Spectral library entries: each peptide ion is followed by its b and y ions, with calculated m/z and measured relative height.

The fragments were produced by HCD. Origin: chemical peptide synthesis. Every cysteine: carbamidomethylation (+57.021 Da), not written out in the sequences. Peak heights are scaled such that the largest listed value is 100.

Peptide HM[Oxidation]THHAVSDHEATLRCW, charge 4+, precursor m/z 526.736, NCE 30
205.0972 / 8 y1
262.1077 / 3 b4(2+)
285.1016 / 11 b2
330.6372 / 44 b5(2+)
365.1278 / 11 y2
366.1557 / 28 b6(2+)
368.1840 / 6 y5(2+)
386.1493 / 6 b3
390.5017 / 69 b10(3+)
415.6899 / 11 b7(2+)
433.5159 / 100 b11(3+)
457.1949 / 47 b12(3+)
459.2060 / 17 b8(2+)
468.2238 / 3 y7(2+)
490.8775 / 6 b13(3+)
516.7194 / 89 b9(2+)
521.2289 / 25 y3
523.2082 / 53 b4
527.9124 / 64 y13(3+)
528.5721 / 25 b14(3+)
536.7533 / 19 y8(2+)
573.5987 / 6 y14(3+)
585.2489 / 36 b10(2+)
594.2667 / 6 y9(2+)
607.2812 / 6 y15(3+)
633.9494 / 3 b16(3+)
634.3130 / 28 y4
637.7828 / 11 y10(2+)
649.7702 / 6 b11(2+)
656.2931 / 14 y16(3+)
687.3170 / 31 y11(2+)
722.8355 / 50 y12(2+)
735.3607 / 69 y5
791.3650 / 8 y13(2+)
806.3978 / 89 y6
935.4404 / 28 y7
1032.4316 / 6 b9

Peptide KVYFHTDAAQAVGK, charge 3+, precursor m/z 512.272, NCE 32
147.1128 / 42 y1
204.1343 / 100 y2
228.1707 / 5 b2
303.2027 / 25 y3
338.1843 / 18 b5(2+)
374.2398 / 20 y4
388.7081 / 7 b6(2+)
430.7273 / 2 y9(2+)
446.2216 / 16 b7(2+)
481.7402 / 11 b8(2+)
499.2567 / 53 y10(2+)
502.2984 / 13 y5
517.2587 / 25 b9(2+)
538.3024 / 15 b4
572.7909 / 49 y11(2+)
573.3355 / 15 y6
581.2880 / 33 b10(2+)
616.8066 / 16 b11(2+)
644.3726 / 33 y7
654.3226 / 47 y12(2+)
675.3613 / 15 b5
694.8515 / 29 b13(2+)
703.8568 / 51 y13(2+)
759.3995 / 36 y8
860.4472 / 42 y9
997.5061 / 13 y10
1033.5101 / 11 b9
1144.5746 / 5 y11
1161.5687 / 4 b10
1232.6058 / 4 b11

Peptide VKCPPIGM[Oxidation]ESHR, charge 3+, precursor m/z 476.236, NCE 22
228.1707 / 19 b2
291.6570 / 6 b5(2+)
366.6583 / 6 y6(2+)
388.2013 / 13 b3
471.7267 / 10 y8(2+)
520.2531 / 55 y9(2+)
528.2525 / 6 y4
600.2684 / 100 y10(2+)
664.3159 / 10 y11(2+)
732.3093 / 13 y6
942.4462 / 6 y8

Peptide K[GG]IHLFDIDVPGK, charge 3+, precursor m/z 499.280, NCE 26
147.1128 / 26 y1
204.1343 / 5 y2
247.1477 / 9 b3(2+)
301.1870 / 100 y3
303.6897 / 11 b4(2+)
314.6869 / 12 y6(2+)
377.2239 / 20 b5(2+)
400.2554 / 41 y4
434.7374 / 32 b6(2+)
445.7346 / 7 y8(2+)
491.2794 / 20 b7(2+)
493.2881 / 41 b3
515.2824 / 87 y5
548.7929 / 34 b8(2+)
570.8060 / 24 y10(2+)
598.3271 / 8 b9(2+)
606.3722 / 14 b4
627.3481 / 10 y11(2+)
628.3665 / 30 y6
743.3934 / 47 y7
753.4406 / 5 b5
868.4676 / 40 b6
890.4618 / 21 y8
1096.5786 / 11 b8

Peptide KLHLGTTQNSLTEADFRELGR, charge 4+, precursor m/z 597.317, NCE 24
379.2452 / 1 b3
389.2219 / 9 y6(2+)
440.2560 / 4 b8(2+)
482.2540 / 1 y8(2+)
497.2774 / 3 b9(2+)
540.7935 / 4 b10(2+)
546.7753 / 2 y9(2+)
597.2991 / 100 y10(2+)
653.8411 / 8 y11(2+)
697.3572 / 7 y12(2+)
754.3786 / 10 y13(2+)
805.4127 / 2 b15(2+)

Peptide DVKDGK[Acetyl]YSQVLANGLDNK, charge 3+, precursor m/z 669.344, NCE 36
147.1128 / 33 y1
215.1026 / 16 b2
261.1557 / 53 y2
376.1827 / 43 y3
424.7111 / 7 b7(2+)
458.2245 / 8 b4
468.2271 / 17 b8(2+)
489.2667 / 17 y4
546.2882 / 43 y5
660.3311 / 75 y6
685.3515 / 65 b6
731.3682 / 97 y7
844.4523 / 100 y8
848.4149 / 34 b7
896.4654 / 6 y16(2+)
935.4469 / 15 b8
943.5208 / 39 y9
1063.5055 / 36 b9
1162.5739 / 6 b10

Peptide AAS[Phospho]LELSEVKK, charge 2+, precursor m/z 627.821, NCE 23
143.0815 / 15 b2
147.1128 / 41 y1
275.2078 / 27 y2
310.0799 / 28 b3
374.2762 / 30 y3
503.3188 / 19 y4
556.7836 / 100 y9(2+)
590.3508 / 65 y5
592.3021 / 10 y10(2+)
665.2906 / 10 b6
703.4349 / 77 y6
832.4775 / 88 y7
881.3652 / 7 b8
945.5615 / 38 y8
980.4336 / 9 b9
1108.5286 / 9 b10
1112.5599 / 15 y9